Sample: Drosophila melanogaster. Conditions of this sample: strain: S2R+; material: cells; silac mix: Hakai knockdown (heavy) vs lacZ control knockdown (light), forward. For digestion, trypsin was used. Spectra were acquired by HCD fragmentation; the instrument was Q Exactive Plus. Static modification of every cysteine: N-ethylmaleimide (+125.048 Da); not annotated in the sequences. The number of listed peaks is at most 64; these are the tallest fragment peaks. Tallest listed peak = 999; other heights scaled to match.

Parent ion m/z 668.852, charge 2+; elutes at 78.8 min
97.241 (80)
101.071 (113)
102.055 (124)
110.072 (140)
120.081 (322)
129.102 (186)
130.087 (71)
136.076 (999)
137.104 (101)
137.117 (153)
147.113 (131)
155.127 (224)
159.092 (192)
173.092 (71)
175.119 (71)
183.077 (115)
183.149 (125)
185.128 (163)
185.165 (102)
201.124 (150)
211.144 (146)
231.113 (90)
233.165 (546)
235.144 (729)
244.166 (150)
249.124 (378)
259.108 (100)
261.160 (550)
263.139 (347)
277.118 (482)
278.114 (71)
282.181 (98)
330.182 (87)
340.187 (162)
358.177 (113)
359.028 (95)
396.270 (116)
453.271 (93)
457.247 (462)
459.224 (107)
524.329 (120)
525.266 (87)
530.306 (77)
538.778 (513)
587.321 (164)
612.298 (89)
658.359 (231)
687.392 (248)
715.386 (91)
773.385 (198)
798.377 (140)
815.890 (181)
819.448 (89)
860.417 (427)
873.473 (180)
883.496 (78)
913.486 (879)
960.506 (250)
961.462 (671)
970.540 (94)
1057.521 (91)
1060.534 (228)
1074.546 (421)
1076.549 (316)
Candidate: VYNSWYQLQK[Label:13C(6)15N(2)]
Match probability: 90%
Competing matches: nothing close
Modifications: a heavy SILAC label on K10; Calculated mass: 1335.6703 Da; Bonds covered: 7 of 9; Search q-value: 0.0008; From protein: Serendipity locus protein delta (Sry-delta, P07664); Protein positions: 202-211; Protein's organism: Drosophila melanogaster; Neutral mass: 1335.689 Da
Annotated peaks: 101.071 [Q immonium]; 136.076 [Y immonium]; 137.117 [y1-18]; 155.127 [y1]; 159.092 [W immonium]; 235.144 [a2]; 263.139 [b2]; 396.270 [y3]; 524.329 [y4]; 687.392 [y5]; 873.473 [y6]; 960.506 [y7]; 1057.521 [y8-17]; 1074.546 [y8]